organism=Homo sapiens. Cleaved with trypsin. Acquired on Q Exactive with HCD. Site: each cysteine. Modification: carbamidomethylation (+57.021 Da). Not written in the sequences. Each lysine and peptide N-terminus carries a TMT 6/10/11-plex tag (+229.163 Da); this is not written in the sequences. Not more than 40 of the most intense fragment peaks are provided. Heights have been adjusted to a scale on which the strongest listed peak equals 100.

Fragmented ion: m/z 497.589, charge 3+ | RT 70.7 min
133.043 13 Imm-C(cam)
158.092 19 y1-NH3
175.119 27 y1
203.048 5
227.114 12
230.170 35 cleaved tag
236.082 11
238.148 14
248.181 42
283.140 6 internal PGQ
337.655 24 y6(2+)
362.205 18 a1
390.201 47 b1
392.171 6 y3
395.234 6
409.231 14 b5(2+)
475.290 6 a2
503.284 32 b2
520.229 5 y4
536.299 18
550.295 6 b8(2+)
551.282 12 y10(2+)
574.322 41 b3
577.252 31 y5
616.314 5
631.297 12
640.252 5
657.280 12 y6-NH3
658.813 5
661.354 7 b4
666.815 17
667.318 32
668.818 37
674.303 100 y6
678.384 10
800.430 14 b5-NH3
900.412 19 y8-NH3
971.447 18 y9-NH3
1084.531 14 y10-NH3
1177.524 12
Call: CIASRPGQCGR
Est. probability: 99%
PTMs: only the fixed ones; Molecular formula: C56[13C]4H104N21[15N]O18S2; Bonds covered: 9 of 10; From protein: Small ribosomal subunit protein eS8 (RPS8, P62241); Protein's organism: Homo sapiens